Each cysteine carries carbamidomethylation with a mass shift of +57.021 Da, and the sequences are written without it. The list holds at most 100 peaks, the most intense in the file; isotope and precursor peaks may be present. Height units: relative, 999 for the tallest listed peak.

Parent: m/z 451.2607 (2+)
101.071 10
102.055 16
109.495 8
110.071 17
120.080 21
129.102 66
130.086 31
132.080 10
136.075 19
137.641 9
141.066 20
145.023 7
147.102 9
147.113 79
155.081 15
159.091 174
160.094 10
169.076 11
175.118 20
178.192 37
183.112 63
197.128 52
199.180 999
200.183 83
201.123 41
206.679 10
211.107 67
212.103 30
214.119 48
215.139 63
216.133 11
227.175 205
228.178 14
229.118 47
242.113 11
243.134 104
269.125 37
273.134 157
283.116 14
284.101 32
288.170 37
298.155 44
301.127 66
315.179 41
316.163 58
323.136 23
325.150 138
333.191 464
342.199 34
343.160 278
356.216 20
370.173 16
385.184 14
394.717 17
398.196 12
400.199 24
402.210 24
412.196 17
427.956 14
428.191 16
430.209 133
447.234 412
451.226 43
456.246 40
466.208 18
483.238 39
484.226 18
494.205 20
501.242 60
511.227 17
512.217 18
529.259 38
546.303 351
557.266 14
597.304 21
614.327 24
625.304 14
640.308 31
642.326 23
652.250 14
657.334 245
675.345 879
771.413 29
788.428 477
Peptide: LLEVNWK [near certain]
Modifications: none; Explained intensity: 84%; Bond coverage: 6 of 6; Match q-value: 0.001; Order taken from the database: none
Peaks accounted for: 102.055 Imm-E | 129.102 y1-18 | 130.086 y1-17 | 147.113 y1 | 159.091 Imm-W | 160.094 Imm-W M+1 | 199.180 a2 | 200.183 a2 M+1 | 201.123 int(EV-28) | 211.107 int(EV-18) | 214.119 int(VN) | 215.139 int(LE-28) | 227.175 b2 | 228.178 b2 M+1 | 229.118 int(EV) | 243.134 int(LE) | 273.134 int(NW-28) | 301.127 int(NW) | 315.179 y2-18 | 316.163 y2-17 | 325.150 int(EVN-18) | 333.191 y2 | 342.199 int(LEV) | 343.160 int(EVN) | 356.216 b3 | 394.717 y6(2+) | 400.199 int(VNW) | 430.209 y3-17 | 447.234 y3 | 456.246 int(LEVN) | 546.303 y4 | 657.334 y5-18 | 675.345 y5 | 788.428 y6

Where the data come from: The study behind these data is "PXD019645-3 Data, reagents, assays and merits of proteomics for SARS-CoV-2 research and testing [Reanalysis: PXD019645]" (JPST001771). Experimental condition: material: cells. The proteins underwent trypsin digestion. Spectra were acquired on Orbitrap Fusion Lumos.